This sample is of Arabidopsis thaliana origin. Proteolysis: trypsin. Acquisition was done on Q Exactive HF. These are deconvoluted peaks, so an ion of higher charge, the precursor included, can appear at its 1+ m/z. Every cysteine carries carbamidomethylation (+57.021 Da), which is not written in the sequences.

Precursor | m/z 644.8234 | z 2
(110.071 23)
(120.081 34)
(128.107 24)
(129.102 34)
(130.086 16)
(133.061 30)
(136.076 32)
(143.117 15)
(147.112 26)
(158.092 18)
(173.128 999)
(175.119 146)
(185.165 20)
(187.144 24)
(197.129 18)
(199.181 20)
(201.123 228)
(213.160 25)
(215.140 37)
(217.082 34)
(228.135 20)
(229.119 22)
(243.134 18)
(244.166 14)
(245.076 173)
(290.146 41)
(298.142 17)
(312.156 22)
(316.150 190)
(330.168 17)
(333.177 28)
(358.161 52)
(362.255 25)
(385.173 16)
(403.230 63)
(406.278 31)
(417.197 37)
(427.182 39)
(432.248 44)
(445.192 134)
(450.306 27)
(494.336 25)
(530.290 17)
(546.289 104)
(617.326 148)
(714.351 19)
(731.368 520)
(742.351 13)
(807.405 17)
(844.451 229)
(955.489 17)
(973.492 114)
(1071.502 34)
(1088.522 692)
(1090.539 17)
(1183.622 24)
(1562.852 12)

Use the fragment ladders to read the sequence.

The neutral mass is 1287.632 Da for the 2+ precursor at m/z 644.8234.

The y-ion series, read from the C-terminus, with a start of 19.018 (water plus a proton):
y1 175.119: +156.101 = R
y2 290.146: +115.027 = D
y3 403.230: +113.084 = L/I
y4 546.289: +143.059 = E(+14.02)
y5 617.326: +71.037 = A
y6 731.368: +114.042 = N
y7 844.451: +113.083 = L/I
y8 973.492: +129.041 = E
y9 1088.522: +115.030 = D
MH+ exceeds the last y ion by 200.12, corresponding to a gap (could be L/I + S, or T + V, in either order)

b series from the N-terminal end, starting value H+ (1.007):
b2 201.123: +200.116 = a gap (could be L/I + S, or T + V, in either order)
b3 316.150: +115.027 = D
b4 445.192: +129.042 = E

Result: <gap 200.116>DELNAE[Methyl]LDR, incomplete where a mass is shown. I and L are not distinguished.

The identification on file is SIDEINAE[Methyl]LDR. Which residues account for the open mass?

The gap of 200.116 is SI, calculated 200.116.
Whole peptide: calculated 1287.631 Da, measured 1287.632.

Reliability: probable, 90%
Fragment matches: 158.092 y1-NH3, 173.128 a2, 175.119 y1, 201.123 b2, 215.140 int. EI-CO, 217.082 int. DE-CO, 228.135 int. IN, 229.119 int. ID, 243.134 int. EI, 245.076 int. DE, 290.146 y2, 298.142 b3-H2O, 316.150 b3, 358.161 int. IDE, 403.230 y3, 417.197 a4, 427.182 b4-H2O, 445.192 b4, 546.289 y4, 617.326 y5, 731.368 y6, 844.451 y7, 955.489 y8-H2O, 973.492 y8, 1071.502 y9-NH3, 1088.522 y9